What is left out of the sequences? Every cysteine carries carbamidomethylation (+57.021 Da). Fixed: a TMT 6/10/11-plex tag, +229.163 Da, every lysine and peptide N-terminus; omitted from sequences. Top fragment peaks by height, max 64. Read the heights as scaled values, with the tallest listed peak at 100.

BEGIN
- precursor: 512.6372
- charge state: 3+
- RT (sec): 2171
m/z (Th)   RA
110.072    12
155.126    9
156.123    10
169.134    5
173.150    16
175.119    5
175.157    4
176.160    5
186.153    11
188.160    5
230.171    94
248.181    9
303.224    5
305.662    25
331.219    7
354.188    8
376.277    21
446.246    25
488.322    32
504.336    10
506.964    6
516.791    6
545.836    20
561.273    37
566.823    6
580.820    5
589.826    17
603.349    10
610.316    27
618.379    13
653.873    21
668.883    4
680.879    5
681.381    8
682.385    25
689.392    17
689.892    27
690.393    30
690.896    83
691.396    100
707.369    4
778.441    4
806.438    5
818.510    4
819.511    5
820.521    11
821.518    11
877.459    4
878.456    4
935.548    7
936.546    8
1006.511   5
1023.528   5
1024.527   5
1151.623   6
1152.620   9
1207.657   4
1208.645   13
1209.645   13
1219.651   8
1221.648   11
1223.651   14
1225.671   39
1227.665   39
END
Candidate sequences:
* TDDKNQK (confidence 0.99)
Modified residues: only the fixed ones | Calculated monoisotopic mass: 1534.8924 Da | Error: -1.7 ppm | Share of listed intensity explained: 29% | Cleavages seen: 6 of 6 | From protein: rRNA biogenesis protein RRP5 (RRP5, Q05022) | Residues: 851-857 | Species: Saccharomyces cerevisiae | Measured neutral mass: 1534.890 Da | Order taken from the database: none
Interpreted peaks: y1 at 376.277; y2 at 504.336; y3 at 618.379; y4++ at 488.322; y5++ at 545.836; y6++ at 603.349; b1 at 331.219; b2 at 446.246; b3 at 561.273; b5++ at 516.791; b6++ at 580.820; a1 at 303.224; prec-NH3+++ at 506.964; tag ion at 230.171

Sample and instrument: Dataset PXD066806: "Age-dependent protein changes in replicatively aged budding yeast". The material is from Saccharomyces cerevisiae. Nuclei isolated with a kit, bead-beaten in urea buffer, reduced, alkylated, methanol/chloroform precipitated, trypsin digested, C18 desalted, TMT labelled and pooled; nano C18 LC, 2 h gradient, Q Exactive HF-X, HCD MS2. Sample details: strain: BY4743 (diploid); material: isolated nuclei. The digesting enzyme was trypsin.